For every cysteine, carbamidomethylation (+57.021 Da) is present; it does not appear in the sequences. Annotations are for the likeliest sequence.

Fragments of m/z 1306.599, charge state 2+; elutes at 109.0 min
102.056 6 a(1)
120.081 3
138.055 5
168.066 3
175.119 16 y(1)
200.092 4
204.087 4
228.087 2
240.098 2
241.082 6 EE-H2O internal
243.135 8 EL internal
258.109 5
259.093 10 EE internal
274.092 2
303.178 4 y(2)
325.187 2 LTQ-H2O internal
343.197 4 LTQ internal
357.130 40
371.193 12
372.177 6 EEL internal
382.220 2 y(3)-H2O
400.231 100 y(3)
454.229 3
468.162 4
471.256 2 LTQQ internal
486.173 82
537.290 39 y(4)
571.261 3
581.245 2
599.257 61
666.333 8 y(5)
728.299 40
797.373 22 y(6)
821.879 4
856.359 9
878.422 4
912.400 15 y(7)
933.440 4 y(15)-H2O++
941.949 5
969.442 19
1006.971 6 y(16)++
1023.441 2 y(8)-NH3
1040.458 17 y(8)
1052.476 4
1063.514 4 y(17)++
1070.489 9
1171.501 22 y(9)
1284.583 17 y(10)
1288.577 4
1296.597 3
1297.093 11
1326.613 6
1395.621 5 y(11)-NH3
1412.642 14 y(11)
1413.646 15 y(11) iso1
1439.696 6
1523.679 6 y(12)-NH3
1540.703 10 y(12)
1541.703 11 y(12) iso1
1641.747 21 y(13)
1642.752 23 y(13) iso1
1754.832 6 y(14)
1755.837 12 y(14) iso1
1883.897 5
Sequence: EVEELEQ(deam)LTQQLMQDMEHPQR
Est. probability: 80%
Alternatives: EVEELEQLTQ(deam)QLMQDMEHPQR, probability 10%
Protein's organism: Homo sapiens

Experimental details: The sample comes from Homo sapiens. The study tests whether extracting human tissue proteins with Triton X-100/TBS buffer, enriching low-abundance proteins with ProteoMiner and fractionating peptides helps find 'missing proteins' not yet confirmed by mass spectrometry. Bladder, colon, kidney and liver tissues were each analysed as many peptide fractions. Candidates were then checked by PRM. Conditions of this sample: material: bladder tissue; method: LC-MS/MS, Q Exactive HF. The proteins had been digested by trypsin. The peptide ions were fragmented by HCD.